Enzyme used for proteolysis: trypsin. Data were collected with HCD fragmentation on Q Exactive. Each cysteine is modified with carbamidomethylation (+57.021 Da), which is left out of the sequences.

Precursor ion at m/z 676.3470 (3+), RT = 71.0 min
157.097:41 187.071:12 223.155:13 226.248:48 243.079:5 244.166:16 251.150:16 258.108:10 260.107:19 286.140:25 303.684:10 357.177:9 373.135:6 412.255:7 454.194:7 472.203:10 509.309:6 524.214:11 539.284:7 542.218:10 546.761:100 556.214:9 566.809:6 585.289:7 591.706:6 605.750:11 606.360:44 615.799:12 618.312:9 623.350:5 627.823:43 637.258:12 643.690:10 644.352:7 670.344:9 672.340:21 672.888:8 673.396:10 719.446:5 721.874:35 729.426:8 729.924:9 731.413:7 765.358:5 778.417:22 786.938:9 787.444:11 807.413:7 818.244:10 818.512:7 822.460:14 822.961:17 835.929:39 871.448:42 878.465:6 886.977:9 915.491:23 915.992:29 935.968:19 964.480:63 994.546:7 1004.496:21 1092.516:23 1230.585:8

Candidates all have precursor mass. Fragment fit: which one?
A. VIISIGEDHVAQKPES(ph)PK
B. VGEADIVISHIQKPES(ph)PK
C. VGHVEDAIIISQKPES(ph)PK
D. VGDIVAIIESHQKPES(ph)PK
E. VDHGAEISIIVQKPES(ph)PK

B, i.e. VGEADIVISHIQKPES(ph)PK.

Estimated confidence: 99%
Peak assignments: [(244.17, "y(2)+"), (637.26, "y(5)+"), (765.36, "y(6)+"), (1230.59, "y(10)+"), (615.80, "y(10)++"), (672.34, "y(11)++"), (721.87, "y(12)++"), (778.42, "y(13)++"), (835.93, "y(14)++"), (871.45, "y(15)++"), (935.97, "y(16)++"), (964.48, "y(17)++"), (157.10, "b(2)+"), (286.14, "b(3)+"), (357.18, "b(4)+"), (472.20, "b(5)+"), (585.29, "b(6)+"), (539.28, "y(5)-H3PO4+"), (566.81, "y(10)-H3PO4++"), (623.35, "y(11)-H3PO4++"), (672.89, "y(12)-H3PO4++"), (729.43, "y(13)-H3PO4++"), (786.94, "y(14)-H3PO4++"), (822.46, "y(15)-H3PO4++"), (886.98, "y(16)-H3PO4++"), (915.49, "y(17)-H3PO4++"), (454.19, "b(5)-H2O+"), (643.69, "precursor-H3PO4+++"), (670.34, "precursor-H2O+++"), (187.07, "internal GE"), (223.16, "internal HI-CO"), (251.15, "internal HI"), (258.11, "internal GEA"), (373.14, "internal GEAD"), (673.40, "y(12)-H3PO4++ M+1"), (729.92, "y(13)-H3PO4++ M+1"), (787.44, "y(14)-H3PO4++ M+1"), (822.96, "y(15)-H3PO4++ M+1"), (915.99, "y(17)-H3PO4++ M+1")]